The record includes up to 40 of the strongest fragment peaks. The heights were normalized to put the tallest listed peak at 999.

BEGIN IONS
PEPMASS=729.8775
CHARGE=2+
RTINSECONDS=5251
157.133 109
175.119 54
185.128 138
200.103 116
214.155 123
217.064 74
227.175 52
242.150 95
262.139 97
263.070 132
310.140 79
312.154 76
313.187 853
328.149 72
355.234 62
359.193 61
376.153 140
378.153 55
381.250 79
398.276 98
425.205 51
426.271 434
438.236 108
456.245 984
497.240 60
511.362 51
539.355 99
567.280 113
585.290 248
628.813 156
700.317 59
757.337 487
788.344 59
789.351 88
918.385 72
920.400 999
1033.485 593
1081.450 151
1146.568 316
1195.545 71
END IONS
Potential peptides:
  LAQLIYGDEPPDK | firm
Formula: C66H103N15O22
Calculated monoisotopic mass: 1457.7402 Da
Intensity explained: 84%
Bond coverage: 10 of 12
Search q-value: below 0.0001
From protein: Putative arsenical pump-driving ATPase 1 (arsA1, O66908)
Fragment annotation: 157.133 -> a2, 185.128 -> b2, 200.103 -> internal-AQ, 214.155 -> internal-QL-CO, 227.175 -> internal-LI, 242.150 -> internal-QL, 262.139 -> y2, 310.140 -> internal-PPD, 313.187 -> b3, 355.234 -> internal-QLI, 359.193 -> y3, 398.276 -> a4, 426.271 -> b4, 438.236 -> y4-H2O, 456.245 -> y4, 511.362 -> a5, 539.355 -> b5, 567.280 -> y5-H2O, 585.290 -> y5, 628.813 -> y11-H2O++, 700.317 -> y6, 757.337 -> y7, 920.400 -> y8, 1033.485 -> y9, 1146.568 -> y10

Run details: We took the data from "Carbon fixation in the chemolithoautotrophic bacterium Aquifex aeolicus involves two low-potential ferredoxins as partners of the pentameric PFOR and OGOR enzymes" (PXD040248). Origin (species): Aquifex aeolicus. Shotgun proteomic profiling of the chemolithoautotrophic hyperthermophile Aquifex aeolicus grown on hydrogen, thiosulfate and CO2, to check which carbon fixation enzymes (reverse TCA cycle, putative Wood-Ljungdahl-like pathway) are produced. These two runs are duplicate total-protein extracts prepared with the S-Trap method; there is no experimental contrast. Sample conditions: strain: VF5; material: cells; medium: SME mineral medium with thiosulfate under H2/CO2; time: late exponential phase; extract: total protein extract (5% SDS), S-Trap digestion. The peptides come from proteins digested with trypsin. Instrument = Q Exactive; fragmentation = HCD.